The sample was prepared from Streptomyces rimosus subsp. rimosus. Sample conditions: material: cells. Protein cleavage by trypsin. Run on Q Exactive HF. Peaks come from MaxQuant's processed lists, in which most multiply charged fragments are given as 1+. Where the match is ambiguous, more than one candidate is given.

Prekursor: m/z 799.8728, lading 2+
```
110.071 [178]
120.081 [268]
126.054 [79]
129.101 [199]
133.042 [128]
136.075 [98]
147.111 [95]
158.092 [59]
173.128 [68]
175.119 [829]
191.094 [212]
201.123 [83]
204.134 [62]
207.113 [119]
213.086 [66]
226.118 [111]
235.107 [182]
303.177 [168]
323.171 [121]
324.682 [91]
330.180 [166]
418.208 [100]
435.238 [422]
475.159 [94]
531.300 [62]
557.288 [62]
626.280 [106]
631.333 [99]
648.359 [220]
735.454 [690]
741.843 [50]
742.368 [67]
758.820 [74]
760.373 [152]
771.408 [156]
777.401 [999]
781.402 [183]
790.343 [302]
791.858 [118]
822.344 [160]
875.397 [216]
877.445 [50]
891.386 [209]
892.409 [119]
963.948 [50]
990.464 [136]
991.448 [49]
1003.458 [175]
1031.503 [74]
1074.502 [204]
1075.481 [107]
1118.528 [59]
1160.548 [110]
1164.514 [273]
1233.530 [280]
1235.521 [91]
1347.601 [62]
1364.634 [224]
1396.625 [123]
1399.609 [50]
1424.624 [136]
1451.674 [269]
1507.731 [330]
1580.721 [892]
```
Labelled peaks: 120.081 [immonium F], 133.042 [immonium C(cam)], 136.075 [immonium Y], 158.092 [y1-NH3], 173.128 [int SL-CO], 175.119 [y1], 201.123 [int SL], 207.113 [a2], 235.107 [b2], 330.180 [b3-H2O], 418.208 [y3-NH3], 435.238 [y3], 475.159 [int C(cam)AQD], 626.280 [y10++], 631.333 [y5-NH3], 648.359 [y5], 760.373 [y6-NH3], 777.401 [y6], 822.344 [b7], 875.397 [y7-NH3], 1003.458 [y8-NH3], 1074.502 [y9-NH3], 1164.514 [b10], 1233.530 [y10-H2O], 1347.601 [y11-NH3], 1364.634 [y11], 1396.625 [a12], 1424.624 [b12], 1451.674 [y12]
Peptide matches:
  FSLC(cam)AQDEGRPYR	99%
Chemical formula: C68H103N21O22S | Monoisotopic mass: 1597.7307 Da | Bond coverage: 7 of 12 | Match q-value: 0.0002 | Organism: Streptomyces rimosus | Precursor neutral mass: 1597.731 Da